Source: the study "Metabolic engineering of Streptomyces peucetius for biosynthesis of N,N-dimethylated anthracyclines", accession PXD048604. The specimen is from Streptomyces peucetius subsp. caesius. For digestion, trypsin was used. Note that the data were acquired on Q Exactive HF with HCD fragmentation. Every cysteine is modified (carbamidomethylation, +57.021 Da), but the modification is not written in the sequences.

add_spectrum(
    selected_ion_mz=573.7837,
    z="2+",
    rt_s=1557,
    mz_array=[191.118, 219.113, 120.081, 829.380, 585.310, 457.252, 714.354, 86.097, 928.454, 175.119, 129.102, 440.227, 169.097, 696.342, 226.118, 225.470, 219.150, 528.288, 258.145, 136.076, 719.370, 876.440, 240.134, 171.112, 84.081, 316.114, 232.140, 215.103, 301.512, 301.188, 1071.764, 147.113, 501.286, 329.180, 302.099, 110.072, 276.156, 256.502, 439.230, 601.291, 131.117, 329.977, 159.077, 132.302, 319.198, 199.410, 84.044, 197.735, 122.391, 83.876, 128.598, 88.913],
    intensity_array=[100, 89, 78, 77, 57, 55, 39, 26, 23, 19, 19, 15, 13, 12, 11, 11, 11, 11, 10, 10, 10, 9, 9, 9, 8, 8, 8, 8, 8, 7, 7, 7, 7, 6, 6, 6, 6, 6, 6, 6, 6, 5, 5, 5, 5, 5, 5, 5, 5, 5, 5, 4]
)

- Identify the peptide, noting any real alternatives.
  AFVDEGAPQGR (99%)

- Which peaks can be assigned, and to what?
  * 84.044 = imm. E-18
* 120.081 = imm. F
* 169.097 = int AP
* 175.119 = y1
* 191.118 = a2
* 215.103 = int VD
* 219.113 = b2
* 226.118 = int PQ
* 232.140 = y2
* 302.099 = int DEG
* 440.227 = y4-17
* 457.252 = y4
* 528.288 = y5
* 585.310 = y6
* 696.342 = y7-18
* 714.354 = y7
* 829.380 = y8
* 928.454 = y9